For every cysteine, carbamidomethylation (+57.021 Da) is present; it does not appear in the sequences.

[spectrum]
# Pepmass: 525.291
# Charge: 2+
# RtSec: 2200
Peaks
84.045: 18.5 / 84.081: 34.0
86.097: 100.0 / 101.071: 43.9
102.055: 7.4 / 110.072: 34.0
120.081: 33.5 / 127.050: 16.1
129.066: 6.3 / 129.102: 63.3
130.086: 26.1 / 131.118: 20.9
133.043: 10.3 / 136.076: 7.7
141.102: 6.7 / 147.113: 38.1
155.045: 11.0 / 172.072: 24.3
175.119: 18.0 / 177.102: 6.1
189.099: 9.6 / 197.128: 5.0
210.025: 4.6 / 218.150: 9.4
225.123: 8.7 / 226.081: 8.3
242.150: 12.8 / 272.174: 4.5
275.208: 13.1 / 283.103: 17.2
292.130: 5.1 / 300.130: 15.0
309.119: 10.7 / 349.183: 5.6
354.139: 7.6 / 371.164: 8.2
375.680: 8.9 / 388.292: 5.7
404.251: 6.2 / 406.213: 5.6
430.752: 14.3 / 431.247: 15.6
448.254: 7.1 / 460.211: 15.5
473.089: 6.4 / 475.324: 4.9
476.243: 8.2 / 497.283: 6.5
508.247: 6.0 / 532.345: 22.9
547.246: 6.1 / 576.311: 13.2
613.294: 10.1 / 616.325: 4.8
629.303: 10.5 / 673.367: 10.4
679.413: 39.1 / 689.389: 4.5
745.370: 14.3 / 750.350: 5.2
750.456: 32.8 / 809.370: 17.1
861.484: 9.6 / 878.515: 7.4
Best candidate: GNQAFGSLKK
Confidence: 99%
Mods: none | Share of listed intensity explained: 62% | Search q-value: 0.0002 | Taxon: Mus musculus | Observed mass: 1048.567 Da
Ion assignments:
* 84.045 = Q-NH3 immonium
* 84.081 = K-NH3 immonium
* 86.097 = L/I immonium
* 101.071 = Q immonium
* 120.081 = F immonium
* 129.102 = y1-H2O
* 130.086 = y1-NH3
* 147.113 = y1
* 155.045 = b2-NH3
* 172.072 = b2
* 275.208 = y2
* 283.103 = b3-NH3
* 292.130 = int(FGS)
* 300.130 = b3
* 354.139 = b4-NH3
* 371.164 = b4
* 388.292 = y3
* 430.752 = y8-H2O²⁺
* 431.247 = y8-NH3²⁺
* 475.324 = y4
* 532.345 = y5
* 679.413 = y6
* 750.456 = y7
* 861.484 = y8-NH3
* 878.515 = y8

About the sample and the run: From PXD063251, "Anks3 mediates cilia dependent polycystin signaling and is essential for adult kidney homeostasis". The sample comes from Mus musculus. Sample details: strain: Pkd1 flox/flox; Pax8rtTA; TetOCre; material: primary kidney cell culture; extract: anti-Anks3 immunoprecipitate, 75 kDa gel band. Digestion enzyme: trypsin. The instrument was Q Exactive Plus.